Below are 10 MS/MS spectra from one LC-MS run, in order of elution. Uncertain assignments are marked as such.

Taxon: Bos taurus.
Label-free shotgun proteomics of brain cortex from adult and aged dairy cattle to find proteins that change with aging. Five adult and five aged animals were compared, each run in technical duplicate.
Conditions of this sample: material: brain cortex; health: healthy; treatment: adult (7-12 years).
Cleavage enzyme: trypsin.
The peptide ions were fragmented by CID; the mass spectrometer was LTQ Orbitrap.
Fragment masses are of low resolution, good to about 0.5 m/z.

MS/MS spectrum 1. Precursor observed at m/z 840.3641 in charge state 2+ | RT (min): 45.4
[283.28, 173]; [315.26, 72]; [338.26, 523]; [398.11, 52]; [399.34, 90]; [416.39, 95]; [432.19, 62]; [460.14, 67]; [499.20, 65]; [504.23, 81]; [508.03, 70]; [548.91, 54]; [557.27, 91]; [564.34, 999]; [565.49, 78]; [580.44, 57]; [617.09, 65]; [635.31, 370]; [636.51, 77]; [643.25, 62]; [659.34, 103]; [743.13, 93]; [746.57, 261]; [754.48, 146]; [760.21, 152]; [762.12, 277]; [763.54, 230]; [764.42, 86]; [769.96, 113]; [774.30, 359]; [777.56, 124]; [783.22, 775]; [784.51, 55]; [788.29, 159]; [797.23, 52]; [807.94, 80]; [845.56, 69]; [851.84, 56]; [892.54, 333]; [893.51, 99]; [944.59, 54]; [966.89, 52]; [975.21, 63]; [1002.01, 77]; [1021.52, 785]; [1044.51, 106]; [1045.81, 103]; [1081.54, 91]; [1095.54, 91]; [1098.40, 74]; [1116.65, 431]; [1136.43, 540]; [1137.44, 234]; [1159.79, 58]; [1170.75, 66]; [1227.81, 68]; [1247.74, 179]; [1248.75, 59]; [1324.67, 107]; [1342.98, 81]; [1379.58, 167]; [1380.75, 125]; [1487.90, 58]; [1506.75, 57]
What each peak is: 338.26 y(2)+; 564.34 y(4)+; 635.31 y(5)+; 763.54 y(6)+; 892.54 y(7)+; 1021.52 y(8)+; 1136.43 y(9)+; 1379.58 y(11)+; 754.48 y(12)++; 783.22 y(13)++; 416.39 b(4)+; 659.34 b(6)+; 788.29 b(7)+; 1116.65 b(10)+; 283.28 b(3)-H2O+; 398.11 b(4)-H2O+; 399.34 b(4)-NH3+; 1098.40 b(10)-H2O+; 1324.67 b(12)-H2O+; 565.49 y(4)+ M+1; 636.51 y(5)+ M+1; 764.42 y(6)+ M+1; 893.51 y(7)+ M+1; 1137.44 y(9)+ M+1; 1380.75 y(11)+ M+1
Match: N[Deamidated]GKDQDEEQAPEYR
Probability: 0.95
Alternative assignments: -
PTMs: deamidation on N1; Source protein: Myelin-oligodendrocyte glycoprotein (MOG, P55803); Taxon: Bos taurus; Measured neutral mass: 1678.714 Da; Stretches of unproven order: P11-E12, Y13-R14

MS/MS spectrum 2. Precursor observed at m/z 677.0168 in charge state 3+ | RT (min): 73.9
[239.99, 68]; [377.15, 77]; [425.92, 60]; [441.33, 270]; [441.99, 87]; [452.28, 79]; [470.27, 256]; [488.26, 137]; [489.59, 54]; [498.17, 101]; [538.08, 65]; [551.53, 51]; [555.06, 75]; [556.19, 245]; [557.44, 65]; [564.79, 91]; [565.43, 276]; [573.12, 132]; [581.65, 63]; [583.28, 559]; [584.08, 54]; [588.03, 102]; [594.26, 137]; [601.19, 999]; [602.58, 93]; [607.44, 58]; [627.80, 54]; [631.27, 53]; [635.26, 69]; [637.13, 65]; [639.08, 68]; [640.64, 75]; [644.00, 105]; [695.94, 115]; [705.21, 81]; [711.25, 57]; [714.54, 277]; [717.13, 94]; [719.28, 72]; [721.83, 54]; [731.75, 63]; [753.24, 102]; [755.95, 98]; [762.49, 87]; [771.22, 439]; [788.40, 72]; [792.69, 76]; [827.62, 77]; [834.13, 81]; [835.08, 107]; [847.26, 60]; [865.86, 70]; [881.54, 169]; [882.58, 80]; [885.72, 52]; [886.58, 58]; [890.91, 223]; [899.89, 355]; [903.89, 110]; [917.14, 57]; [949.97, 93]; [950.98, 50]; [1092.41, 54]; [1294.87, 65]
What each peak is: 377.15 y(6)++; 881.54 y(8)+; 441.33 y(8)++; 556.19 y(11)++; 714.54 y(14)++; 771.22 y(15)++; 835.08 y(16)++; 899.89 y(17)++; 601.19 b(5)+; 602.58 b(12)++; 635.26 y(5)-NH3+; 470.27 b(4)-H2O+; 583.28 b(5)-H2O+; 565.43 b(11)-H2O++; 488.26 b(4)+ or b(9)++; 753.24 y(6)+ or b(15)++; 882.58 y(8)+ M+1
Match: MVEKITSEGGDGATKYITK at M+1
Probability: 0.99
Alternative assignments: -
PTMs: none; Source protein: Neurofilament medium polypeptide (NEFM, O77788); Taxon: Bos taurus; Measured neutral mass: 2028.029 Da (M+1 peak); Stretches of unproven order: M1-V2, T6-E8, G9-D11, T14-K19

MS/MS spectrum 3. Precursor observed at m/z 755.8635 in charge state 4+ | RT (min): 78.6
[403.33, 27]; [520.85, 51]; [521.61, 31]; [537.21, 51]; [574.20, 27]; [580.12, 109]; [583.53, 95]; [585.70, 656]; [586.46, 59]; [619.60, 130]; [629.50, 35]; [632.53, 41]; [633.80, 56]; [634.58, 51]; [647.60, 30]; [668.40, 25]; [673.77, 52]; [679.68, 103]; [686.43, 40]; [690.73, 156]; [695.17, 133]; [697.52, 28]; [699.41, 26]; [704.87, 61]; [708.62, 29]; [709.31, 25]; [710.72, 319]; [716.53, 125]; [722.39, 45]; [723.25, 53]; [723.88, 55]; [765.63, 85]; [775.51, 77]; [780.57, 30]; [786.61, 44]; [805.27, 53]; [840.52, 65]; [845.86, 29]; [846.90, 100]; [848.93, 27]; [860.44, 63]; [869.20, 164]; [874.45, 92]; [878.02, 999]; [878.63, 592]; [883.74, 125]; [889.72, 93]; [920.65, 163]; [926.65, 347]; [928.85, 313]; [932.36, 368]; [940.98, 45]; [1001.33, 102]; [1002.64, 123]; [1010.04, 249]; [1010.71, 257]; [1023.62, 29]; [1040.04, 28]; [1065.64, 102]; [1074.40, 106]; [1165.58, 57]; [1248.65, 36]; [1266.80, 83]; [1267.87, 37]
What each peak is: 520.85 y(9)++; 679.68 y(12)++; 765.63 y(14)++; 878.02 y(16)++; 585.70 y(16)+++; 928.85 y(17)++; 619.60 y(17)+++; 1010.04 y(18)++; 716.53 y(19)+++; 889.72 y(23)+++; 932.36 y(24)+++; 775.51 b(6)+; 874.45 b(7)+; 1002.64 b(8)+; 1165.58 b(9)+; 583.53 b(9)++; 1266.80 b(10)+; 1023.62 y(9)-NH3+; 1248.65 b(10)-H2O+; 1074.40 y(19)++ or b(19)-H2O++; 1267.87 b(10)+ M+1
Match: ILQEYQVQYTPQGDSDN[Deamidated]GKENQTVHK
Probability: 0.80
Alternative assignments: -
Measured neutral mass: 3019.425 Da

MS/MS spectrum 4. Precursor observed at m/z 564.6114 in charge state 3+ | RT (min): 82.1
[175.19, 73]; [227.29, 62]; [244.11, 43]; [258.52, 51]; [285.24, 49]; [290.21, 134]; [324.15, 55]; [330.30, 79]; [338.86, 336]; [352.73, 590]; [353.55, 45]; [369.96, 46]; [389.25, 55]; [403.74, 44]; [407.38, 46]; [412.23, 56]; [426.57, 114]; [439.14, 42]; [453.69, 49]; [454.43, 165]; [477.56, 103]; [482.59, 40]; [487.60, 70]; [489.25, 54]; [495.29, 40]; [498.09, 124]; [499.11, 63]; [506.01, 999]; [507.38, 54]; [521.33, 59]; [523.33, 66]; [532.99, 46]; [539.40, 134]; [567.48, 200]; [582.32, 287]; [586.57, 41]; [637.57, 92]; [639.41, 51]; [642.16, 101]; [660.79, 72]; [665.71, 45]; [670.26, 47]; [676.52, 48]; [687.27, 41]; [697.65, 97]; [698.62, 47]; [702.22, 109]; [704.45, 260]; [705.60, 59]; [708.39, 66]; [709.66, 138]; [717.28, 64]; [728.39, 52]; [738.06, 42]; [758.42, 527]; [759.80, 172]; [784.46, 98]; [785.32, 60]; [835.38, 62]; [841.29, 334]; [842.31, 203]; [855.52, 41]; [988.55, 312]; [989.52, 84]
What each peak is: 175.19 y(1)+; 290.21 y(2)+; 582.32 y(4)+; 784.46 y(6)+; 841.29 y(7)+; 988.55 y(8)+; 454.43 b(4)+; 567.48 b(5)+; 704.45 b(6)+; 352.73 b(6)++; 426.57 b(7)++; 637.57 b(11)++; 702.22 b(12)++; 759.80 b(13)++; 539.40 a(5)+; 705.60 b(6)+ M+1; 785.32 y(6)+ M+1; 842.31 y(7)+ M+1; 989.52 y(8)+ M+1
Match: SRPLIHFGSDYEDR
Probability: 0.99
Alternative assignments: -
PTMs: none; Measured neutral mass: 1690.812 Da; Peptide ends: one end was not made by the enzyme; Stretches of unproven order: S1-L4, S9-D10

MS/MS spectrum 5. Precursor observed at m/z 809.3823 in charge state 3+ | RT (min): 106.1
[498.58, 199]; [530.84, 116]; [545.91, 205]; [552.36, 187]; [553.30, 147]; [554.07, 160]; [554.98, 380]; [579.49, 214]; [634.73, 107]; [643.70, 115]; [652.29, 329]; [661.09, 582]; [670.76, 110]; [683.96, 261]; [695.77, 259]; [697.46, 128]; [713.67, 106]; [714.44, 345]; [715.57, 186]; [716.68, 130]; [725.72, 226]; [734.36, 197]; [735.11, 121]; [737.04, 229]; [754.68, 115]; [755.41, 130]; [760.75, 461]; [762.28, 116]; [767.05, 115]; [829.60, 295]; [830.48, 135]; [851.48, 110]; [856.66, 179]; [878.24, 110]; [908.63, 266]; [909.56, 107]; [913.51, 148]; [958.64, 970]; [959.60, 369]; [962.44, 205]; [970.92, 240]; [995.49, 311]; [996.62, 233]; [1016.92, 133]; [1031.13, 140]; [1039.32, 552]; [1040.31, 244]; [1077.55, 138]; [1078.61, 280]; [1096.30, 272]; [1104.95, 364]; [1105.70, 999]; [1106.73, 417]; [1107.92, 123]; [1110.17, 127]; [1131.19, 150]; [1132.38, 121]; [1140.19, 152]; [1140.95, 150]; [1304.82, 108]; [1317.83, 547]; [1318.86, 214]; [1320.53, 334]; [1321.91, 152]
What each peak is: 714.44 y(6)+; 851.48 y(7)+; 908.63 y(8)+; 995.49 y(9)+; 498.58 y(9)++; 554.98 y(10)++; 1320.53 y(12)+; 661.09 y(12)++; 734.36 y(13)++; 1078.61 y(19)++; 829.60 b(7)+; 958.64 b(8)+; 1105.70 b(9)+; 1317.83 b(11)+; 913.51 b(16)++; 970.92 b(17)++; 1039.32 b(18)++; 1104.95 b(19)++; 1140.19 b(20)++; 760.75 b(20)+++; 697.46 y(6)-NH3+ or b(6)-NH3+; 856.66 y(15)++ or b(15)++; 715.57 y(6)+ M+1; 830.48 b(7)+ M+1; 909.56 y(8)+ M+1; 959.60 b(8)+ M+1; 996.62 y(9)+ M+1; 1106.73 b(9)+ M+1; 1318.86 b(11)+ M+1
Match: LRFPAEDEFPDLSGHNNHMAK at M+1
Probability: 0.35
Alternative assignments: LRFPAEDEFPDLSGHNN[Deamidated]HMAK (prob. 0.15); LRFPAEDEFPDLSGHN[Deamidated]NHMAK (prob. 0.10)
Measured neutral mass: 2425.125 Da (M+1 peak)

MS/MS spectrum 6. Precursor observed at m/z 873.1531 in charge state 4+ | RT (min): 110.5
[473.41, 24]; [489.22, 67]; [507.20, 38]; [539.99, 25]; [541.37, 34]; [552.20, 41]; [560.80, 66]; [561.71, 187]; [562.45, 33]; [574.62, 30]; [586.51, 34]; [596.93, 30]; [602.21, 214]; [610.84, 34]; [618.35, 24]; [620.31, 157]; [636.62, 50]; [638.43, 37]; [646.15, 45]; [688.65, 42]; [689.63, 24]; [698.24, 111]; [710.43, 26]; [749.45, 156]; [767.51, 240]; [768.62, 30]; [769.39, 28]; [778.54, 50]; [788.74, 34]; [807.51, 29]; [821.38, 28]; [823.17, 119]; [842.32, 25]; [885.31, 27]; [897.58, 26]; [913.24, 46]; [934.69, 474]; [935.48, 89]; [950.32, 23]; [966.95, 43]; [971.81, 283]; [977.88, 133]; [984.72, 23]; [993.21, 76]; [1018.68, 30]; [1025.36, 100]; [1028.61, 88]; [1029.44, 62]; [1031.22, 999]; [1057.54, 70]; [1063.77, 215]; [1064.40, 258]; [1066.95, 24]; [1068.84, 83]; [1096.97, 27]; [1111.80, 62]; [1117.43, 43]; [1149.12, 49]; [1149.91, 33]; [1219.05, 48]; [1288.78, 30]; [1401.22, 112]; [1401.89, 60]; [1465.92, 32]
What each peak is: 561.71 y(4)+; 977.88 y(8)+; 698.24 y(12)++; 885.31 y(15)++; 993.21 y(17)++; 1028.61 y(18)++; 1401.22 y(25)++; 934.69 y(25)+++; 1465.92 y(26)++; 1031.22 y(27)+++; 688.65 b(6)+; 767.51 b(7)-H2O+; 689.63 b(6)+ M+1; 768.62 b(7)-H2O+ M+1
Match: VTVVC[Carbamidomethyl]EPEDYAAVASEMQDSDSKDTSLETRR at M+1
Probability: 0.85
Alternative assignments: -
PTMs: carbamidomethylation on C5; Source protein: Bifunctional purine biosynthesis protein ATIC (ATIC, Q0VCK0); Taxon: Bos taurus; Measured neutral mass: 3488.583 Da (M+1 peak); Stretches of unproven order: V1-V4, P7-V13, S15-E16, M17-D19, S20-K23, D24-L27, E28-R31

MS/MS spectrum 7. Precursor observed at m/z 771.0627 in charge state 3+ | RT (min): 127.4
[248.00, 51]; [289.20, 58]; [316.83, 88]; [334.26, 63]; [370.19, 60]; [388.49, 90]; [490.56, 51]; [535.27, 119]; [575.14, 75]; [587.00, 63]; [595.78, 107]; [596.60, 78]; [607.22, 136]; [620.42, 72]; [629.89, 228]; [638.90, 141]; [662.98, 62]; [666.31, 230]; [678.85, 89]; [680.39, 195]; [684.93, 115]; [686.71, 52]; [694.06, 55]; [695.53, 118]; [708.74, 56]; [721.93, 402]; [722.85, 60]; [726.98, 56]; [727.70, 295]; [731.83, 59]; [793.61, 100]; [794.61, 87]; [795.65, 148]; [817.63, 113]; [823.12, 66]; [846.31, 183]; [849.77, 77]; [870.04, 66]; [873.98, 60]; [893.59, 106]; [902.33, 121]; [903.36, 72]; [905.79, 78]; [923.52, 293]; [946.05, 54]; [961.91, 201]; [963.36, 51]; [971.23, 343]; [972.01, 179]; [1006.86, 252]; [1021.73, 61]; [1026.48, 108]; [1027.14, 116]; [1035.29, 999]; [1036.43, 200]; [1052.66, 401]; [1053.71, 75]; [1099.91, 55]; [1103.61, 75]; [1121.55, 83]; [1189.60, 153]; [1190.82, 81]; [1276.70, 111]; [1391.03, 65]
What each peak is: 289.20 y(2)+; 388.49 y(3)+; 535.27 y(4)+; 666.31 y(5)+; 923.52 y(7)+; 1052.66 y(8)+; 1189.60 y(9)+; 1276.70 y(10)+; 638.90 y(10)++; 695.53 y(11)++; 795.65 y(13)++; 846.31 y(14)++; 902.33 y(15)++; 971.23 y(16)++; 1006.86 y(17)++; 1035.29 y(18)++; 620.42 b(6)+; 1121.55 b(11)+; 823.12 b(15)++; 1103.61 b(11)-H2O+; 629.89 b(12)++ or y(10)-H2O++; 893.59 a(9)+ or y(15)-H2O++; 961.91 b(17)++ or y(16)-H2O++; 1053.71 y(8)+ M+1
Match: LQGAHLTSILSHEEQMFVNR at M+1
Probability: 0.90
Alternative assignments: -
PTMs: none; Source protein: Versican core protein (VCAN, P81282); Taxon: Bos taurus; Measured neutral mass: 2310.166 Da (M+1 peak); Stretches of unproven order: L1-Q2, S8-I9, E14-Q15, N19-R20

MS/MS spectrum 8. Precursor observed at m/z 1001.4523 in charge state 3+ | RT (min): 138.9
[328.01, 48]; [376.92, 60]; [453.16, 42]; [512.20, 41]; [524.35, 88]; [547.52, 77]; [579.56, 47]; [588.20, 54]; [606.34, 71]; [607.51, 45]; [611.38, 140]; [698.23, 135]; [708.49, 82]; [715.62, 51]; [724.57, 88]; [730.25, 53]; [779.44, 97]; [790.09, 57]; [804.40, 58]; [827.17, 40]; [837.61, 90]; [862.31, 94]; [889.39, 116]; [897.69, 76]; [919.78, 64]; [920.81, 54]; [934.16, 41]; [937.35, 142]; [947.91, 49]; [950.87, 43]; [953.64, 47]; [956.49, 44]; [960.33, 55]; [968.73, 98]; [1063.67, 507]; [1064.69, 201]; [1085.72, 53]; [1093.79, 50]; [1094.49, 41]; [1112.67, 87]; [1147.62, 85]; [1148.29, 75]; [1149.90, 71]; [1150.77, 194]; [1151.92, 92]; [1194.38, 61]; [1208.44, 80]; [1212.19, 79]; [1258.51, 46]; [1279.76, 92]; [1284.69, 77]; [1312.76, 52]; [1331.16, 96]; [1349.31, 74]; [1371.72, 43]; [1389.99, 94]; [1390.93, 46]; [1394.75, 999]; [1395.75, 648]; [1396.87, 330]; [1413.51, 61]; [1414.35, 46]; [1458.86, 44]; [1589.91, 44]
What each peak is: 708.49 y(5)+; 779.44 y(6)+; 547.52 y(9)++; 1208.44 y(10)+; 1279.76 y(11)+; 1589.91 y(13)+; 1085.72 b(9)+; 1284.69 b(11)+; 862.31 b(14)++; 897.69 b(15)++; 1147.62 b(20)++; 1212.19 b(21)++; 1394.75 b(12)-H2O+; 698.23 b(12)-H2O++; 1395.75 b(12)-H2O+ M+1
Match: RQDLEDSLQAQQYFADANEAESWMR at M+1
Probability: 0.30
Alternative assignments: RQDLEDSLQAQQ[Deamidated]YFADANEAESWMR (prob. 0.25); RQDLEDSLQAQ[Deamidated]QYFADANEAESWMR (prob. 0.05)
Measured neutral mass: 3001.335 Da (M+1 peak)

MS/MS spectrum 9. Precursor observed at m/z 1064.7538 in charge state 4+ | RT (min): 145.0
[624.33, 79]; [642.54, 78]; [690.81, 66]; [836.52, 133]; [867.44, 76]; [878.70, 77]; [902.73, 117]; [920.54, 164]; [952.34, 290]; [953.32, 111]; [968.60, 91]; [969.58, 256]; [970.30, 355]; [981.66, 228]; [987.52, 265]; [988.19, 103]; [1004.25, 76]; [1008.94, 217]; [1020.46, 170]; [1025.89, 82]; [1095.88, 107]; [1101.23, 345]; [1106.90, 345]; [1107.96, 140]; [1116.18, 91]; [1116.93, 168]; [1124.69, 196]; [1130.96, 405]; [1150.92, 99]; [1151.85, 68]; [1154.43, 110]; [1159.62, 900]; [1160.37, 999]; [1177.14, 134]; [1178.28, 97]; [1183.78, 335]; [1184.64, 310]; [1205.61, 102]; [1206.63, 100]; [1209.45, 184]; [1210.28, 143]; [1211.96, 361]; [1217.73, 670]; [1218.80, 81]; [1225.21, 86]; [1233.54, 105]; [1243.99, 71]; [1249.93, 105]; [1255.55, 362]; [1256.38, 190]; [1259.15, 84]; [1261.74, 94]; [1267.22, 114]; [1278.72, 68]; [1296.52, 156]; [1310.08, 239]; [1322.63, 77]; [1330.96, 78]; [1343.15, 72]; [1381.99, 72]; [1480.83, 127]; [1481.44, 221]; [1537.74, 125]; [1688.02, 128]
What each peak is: 1008.94 y(17)++; 1116.93 y(19)++; 1160.37 y(20)++; 1209.45 y(21)++; 1330.96 y(23)++; 1381.99 y(24)++; 1480.83 y(26)++; 1537.74 y(27)++; 1106.90 y(29)+++; 1130.96 y(30)+++; 1183.78 y(31)+++; 1217.73 y(32)+++; 867.44 b(9)+; 1296.52 b(13)+; 969.58 b(19)++; 1177.14 b(23)++; 1278.72 b(13)-H2O+; 1688.02 b(32)-H2O++; 1255.55 y(33)+++ or b(35)+++
Match: GGSGAYITC[Carbamidomethyl]APFNPTTENVSTNIFPLLEDHTSEN[Deamidated]KTDEK
Probability: 0.55
Alternative assignments: GGSGAYITC[Carbamidomethyl]APFNPTTENVSTNIFPLLEDHTSENKTDEK at M+1 (prob. 0.10)
Measured neutral mass: 4254.986 Da

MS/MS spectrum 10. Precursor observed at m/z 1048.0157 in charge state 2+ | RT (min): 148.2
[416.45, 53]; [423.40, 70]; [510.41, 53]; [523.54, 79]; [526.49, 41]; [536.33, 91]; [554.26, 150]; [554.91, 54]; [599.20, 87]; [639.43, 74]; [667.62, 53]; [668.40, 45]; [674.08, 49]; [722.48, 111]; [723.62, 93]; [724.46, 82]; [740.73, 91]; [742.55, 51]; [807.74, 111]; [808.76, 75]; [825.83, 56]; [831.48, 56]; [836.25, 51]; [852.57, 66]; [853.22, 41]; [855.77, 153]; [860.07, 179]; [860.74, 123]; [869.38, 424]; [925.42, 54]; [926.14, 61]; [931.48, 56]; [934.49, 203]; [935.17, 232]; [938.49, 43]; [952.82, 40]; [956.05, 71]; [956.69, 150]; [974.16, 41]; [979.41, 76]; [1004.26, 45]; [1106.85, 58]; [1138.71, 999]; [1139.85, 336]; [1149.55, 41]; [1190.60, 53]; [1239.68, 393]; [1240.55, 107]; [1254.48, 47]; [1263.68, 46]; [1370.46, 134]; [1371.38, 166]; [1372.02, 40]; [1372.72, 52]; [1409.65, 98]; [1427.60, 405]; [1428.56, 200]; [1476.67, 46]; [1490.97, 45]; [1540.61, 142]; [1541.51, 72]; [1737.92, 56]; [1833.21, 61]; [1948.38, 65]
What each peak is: 1138.71 y(10)+; 1239.68 y(11)+; 1370.46 y(12)+; 1427.60 y(13)+; 1540.61 y(14)+; 869.38 y(16)++; 934.49 y(17)++; 554.26 b(5)+; 667.62 b(6)+; 855.77 b(8)+; 956.69 b(9)+; 416.45 y(4)-NH3+; 722.48 y(6)-H2O+; 1409.65 y(13)-H2O+; 860.07 y(16)-H2O++; 536.33 b(5)-H2O+; 938.49 b(9)-H2O+; 1106.85 b(11)-H2O+; 526.49 a(5)+; 639.43 a(6)+; 1139.85 y(10)+ M+1; 1240.55 y(11)+ M+1; 1428.56 y(13)+ M+1; 1541.51 y(14)+ M+1
Match: LLMPVLGMTPADDFC[Carbamidomethyl]QGTK at M+1
Probability: 0.99
Alternative assignments: -
PTMs: carbamidomethylation on C15; Source protein: Dihydropyrimidinase-related protein 4 (DPYSL4, A2VDS7); Taxon: Bos taurus; Measured neutral mass: 2094.017 Da (M+1 peak); Stretches of unproven order: P4-V5, P10-K19